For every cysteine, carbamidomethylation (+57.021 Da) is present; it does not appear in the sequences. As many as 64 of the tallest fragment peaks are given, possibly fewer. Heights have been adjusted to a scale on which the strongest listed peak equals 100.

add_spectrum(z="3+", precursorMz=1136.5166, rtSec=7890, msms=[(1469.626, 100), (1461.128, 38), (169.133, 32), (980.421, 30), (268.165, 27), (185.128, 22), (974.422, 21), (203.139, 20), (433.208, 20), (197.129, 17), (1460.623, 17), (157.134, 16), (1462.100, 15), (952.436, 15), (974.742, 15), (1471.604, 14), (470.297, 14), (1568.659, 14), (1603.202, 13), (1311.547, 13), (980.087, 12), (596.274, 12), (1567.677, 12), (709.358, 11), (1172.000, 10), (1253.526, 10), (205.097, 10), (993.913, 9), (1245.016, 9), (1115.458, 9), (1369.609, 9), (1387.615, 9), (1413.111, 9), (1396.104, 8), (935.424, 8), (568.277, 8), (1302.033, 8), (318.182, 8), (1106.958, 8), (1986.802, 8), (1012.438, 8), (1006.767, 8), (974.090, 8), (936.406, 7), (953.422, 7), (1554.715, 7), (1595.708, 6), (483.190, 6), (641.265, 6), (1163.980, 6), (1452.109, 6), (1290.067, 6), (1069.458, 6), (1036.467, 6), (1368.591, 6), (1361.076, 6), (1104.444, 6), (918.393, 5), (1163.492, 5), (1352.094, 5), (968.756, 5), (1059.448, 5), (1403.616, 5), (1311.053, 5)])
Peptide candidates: {"FGLDYLNEPHQTSCTAWNYHGSGTSNPVALA": "90%"}
PTMs: only the fixed ones | Elemental formula: C150H215N41O49S | Matched intensity: 47% | Cleavages seen: 11 of 30 | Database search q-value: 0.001 | From protein: Heterodisulfide reductase subunit B (aq_392, O66713) | Protein positions: 98-128 | Observed mass: 3406.528 Da | Residues the ladder does not order: F1-G2, N7-E8, P9-S13, C14-S22, G23-N26, P27-V28, L30-A31
Identified fragments:
ion	m/z
y2	203.139
y5	470.297
y18²⁺	953.422
b2	205.097
b3	318.182
b4	433.208
b5	596.274
b6	709.358
b8	952.436
b22²⁺	1290.067
b26²⁺	1469.626
b28²⁺	1567.677
b29²⁺	1603.202
y2-H2O	185.128
b8-NH3	935.424
b18-NH3²⁺	1059.448
b25-H2O²⁺	1403.616
b26-H2O²⁺	1460.623
b26-NH3²⁺	1461.128
a5	568.277
int. PVA	268.165

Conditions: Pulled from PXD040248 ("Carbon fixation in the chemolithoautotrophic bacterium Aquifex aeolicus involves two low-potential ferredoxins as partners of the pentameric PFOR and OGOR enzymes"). Sampled organism(s): Aquifex aeolicus. Digestion: trypsin. Tandem mass spectra were obtained on Q Exactive by means of HCD fragmentation.